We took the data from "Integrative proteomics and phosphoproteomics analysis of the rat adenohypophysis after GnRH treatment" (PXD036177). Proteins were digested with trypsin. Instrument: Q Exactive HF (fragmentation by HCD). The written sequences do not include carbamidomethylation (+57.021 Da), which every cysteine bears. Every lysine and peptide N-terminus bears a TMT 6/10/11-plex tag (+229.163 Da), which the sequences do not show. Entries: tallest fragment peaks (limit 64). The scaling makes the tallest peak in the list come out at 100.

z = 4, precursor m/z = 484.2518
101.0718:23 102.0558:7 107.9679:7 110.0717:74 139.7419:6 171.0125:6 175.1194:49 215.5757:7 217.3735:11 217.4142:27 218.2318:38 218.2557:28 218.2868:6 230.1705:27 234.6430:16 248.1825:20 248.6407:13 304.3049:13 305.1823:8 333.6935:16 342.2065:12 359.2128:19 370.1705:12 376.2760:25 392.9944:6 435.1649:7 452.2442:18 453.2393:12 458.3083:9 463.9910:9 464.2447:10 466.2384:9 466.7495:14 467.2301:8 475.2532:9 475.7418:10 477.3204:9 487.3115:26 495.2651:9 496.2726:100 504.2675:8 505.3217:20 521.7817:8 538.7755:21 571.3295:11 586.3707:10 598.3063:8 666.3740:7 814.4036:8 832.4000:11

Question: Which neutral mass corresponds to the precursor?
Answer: 1932.978 Da, found by subtracting 1.00728 from the m/z and multiplying the difference by 4.

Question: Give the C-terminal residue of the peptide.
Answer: The residue is lysine (K).

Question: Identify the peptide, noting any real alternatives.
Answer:
* EHLGQGSSQEM[Oxidation]EK (90%)

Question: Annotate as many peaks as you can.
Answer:
b2 496.27
imm. H 110.07
intact tag 230.17
y2-H2O 487.31
y1 376.28
imm. Q 101.07
y2 505.32
b1 359.21
b4²⁺ 333.69
b2²⁺ 248.64
b3²⁺ 305.18
imm. E 102.06
b4 666.37

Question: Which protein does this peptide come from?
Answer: Secretogranin-2 (Scg2, P10362), residues 551 to 563.